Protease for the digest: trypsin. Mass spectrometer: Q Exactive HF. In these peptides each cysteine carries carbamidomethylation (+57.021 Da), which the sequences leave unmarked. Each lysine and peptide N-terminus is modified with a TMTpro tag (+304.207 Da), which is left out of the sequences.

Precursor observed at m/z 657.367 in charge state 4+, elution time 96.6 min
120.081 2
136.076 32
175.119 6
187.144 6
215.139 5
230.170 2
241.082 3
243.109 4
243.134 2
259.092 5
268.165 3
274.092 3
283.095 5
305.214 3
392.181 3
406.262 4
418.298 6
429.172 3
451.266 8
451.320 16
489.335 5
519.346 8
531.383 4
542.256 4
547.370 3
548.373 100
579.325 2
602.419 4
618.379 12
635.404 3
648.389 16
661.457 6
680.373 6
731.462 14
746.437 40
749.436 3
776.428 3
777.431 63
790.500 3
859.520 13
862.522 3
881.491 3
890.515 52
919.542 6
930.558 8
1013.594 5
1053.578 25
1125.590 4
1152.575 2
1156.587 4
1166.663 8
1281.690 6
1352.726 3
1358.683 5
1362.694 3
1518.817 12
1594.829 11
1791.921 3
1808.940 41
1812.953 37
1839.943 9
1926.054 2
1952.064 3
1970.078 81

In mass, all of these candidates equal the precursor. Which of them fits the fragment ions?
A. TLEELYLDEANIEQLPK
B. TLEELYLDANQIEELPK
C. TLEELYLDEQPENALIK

Pick B, TLEELYLDANQIEELPK. Tally of matched b and y ions: 11 for A, 15 for B and 9 for C.

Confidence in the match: confident
Fragment assignments:
136.076  imm. Y
215.139  int(LE-28)
241.082  int(EE-18)
243.109  int(NQ)
243.134  int(LE)
259.092  int(EE)
305.214  tag ion
392.181  int(YLD)
406.262  b1
429.172  int(DANQ)
451.266  y5-18(2+)
451.320  y1
519.346  b2
548.373  y2
648.389  b3
661.457  y3
749.436  a4
777.431  b4
790.500  y4
862.522  a5
890.515  b5
919.542  y5
1053.578  b6
1166.663  b7
1281.690  b8
1352.726  b9
1594.829  b11